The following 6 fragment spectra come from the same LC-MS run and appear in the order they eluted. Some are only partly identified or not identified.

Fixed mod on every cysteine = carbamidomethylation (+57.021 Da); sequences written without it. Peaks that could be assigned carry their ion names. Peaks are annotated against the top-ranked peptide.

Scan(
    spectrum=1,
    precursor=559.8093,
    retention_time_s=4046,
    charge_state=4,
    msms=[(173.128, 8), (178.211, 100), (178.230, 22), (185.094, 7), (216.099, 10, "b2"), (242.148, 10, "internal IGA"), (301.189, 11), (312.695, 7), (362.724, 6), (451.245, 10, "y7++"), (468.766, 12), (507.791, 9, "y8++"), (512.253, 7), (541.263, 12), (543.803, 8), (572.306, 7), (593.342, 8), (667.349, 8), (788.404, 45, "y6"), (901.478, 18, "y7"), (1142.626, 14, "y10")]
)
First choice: SQEGRPVQVIGALIGK[GG]QEGR
Assignment confidence: fairly confident, 90%
Theoretical neutral mass: 2235.2084 Da; Error: -0.1 ppm; Intensity explained: 34%; Order not shown by the fragments: S1-Q2, E3-I10, G11-A12, G15-R20

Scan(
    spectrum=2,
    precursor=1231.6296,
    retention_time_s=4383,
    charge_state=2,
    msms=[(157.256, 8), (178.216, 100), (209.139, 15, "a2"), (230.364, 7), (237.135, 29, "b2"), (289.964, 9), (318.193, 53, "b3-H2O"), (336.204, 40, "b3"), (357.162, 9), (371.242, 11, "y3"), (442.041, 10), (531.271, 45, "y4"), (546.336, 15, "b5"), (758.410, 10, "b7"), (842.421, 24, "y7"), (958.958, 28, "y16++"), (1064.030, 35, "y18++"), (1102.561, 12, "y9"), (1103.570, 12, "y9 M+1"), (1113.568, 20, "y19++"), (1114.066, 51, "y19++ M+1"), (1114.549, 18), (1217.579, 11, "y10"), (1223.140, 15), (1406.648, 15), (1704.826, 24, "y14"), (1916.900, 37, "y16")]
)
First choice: HVVPLPDGK[GG]STDFLPVDCPVR
Assignment confidence: fairly confident, 90%
Theoretical neutral mass: 2461.2424 Da; Error: +0.9 ppm; Intensity explained: 71%; Order not shown by the fragments: H1-V2, P4-L5, P6-D7, G8-T11, F13-L14, P15-D17, P19-R21

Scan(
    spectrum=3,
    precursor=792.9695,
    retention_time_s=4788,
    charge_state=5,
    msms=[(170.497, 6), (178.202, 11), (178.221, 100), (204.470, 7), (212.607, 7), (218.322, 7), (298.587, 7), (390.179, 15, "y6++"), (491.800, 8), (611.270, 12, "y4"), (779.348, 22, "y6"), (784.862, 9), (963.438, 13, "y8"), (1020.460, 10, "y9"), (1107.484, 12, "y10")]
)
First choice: HHYMDGQTPCLFVSSK[GG]ADLPEGVAVSGPSPAEFCR
Assignment confidence: tentative, 60%

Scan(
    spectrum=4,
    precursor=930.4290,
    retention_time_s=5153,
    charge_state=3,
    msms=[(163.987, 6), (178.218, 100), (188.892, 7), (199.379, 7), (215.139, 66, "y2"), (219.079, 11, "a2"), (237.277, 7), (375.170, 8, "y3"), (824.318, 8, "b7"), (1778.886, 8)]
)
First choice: DMGYGNWISKPQEEK[GG]NFYLCPV
Assignment confidence: doubtful, 35%
Other candidates: DMGYGNWISK[GG]PQEEKNFYLCPV (doubtful, 25%)

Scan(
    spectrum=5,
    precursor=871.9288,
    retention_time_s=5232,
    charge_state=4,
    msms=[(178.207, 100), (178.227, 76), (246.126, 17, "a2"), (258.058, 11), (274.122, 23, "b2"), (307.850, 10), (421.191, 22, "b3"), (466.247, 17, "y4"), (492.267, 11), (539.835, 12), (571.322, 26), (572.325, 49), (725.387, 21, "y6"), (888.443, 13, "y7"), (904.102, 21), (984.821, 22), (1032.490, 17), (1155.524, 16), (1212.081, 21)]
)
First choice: CLFIK[GG]SSLLGSGDWHQYYDIVYMKPHGR
Assignment confidence: tentative, 60%

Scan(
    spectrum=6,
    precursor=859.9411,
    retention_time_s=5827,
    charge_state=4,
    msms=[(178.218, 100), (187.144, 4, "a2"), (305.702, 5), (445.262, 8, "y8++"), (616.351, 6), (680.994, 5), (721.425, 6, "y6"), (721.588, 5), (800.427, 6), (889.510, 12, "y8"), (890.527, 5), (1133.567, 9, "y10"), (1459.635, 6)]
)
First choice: TLLVNCQNK[GG]SLSQSFENLLDEPAYGLIQK
Assignment confidence: tentative, 60%

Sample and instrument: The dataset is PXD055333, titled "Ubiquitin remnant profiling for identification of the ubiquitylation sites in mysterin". Sample: Homo sapiens. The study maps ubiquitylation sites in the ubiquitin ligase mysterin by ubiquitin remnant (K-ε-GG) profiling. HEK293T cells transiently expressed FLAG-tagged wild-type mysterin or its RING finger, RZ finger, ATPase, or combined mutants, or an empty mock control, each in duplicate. The sample: strain: HEK293T; material: cells; genotype: mysterin ATPase mutant (K2426A/K2775A) overexpression; extract: K-ε-GG ubiquitin remnant peptide enrichment. Proteolytic enzyme: trypsin. The instrument in this experiment was Orbitrap Fusion Lumos; ions were fragmented by HCD.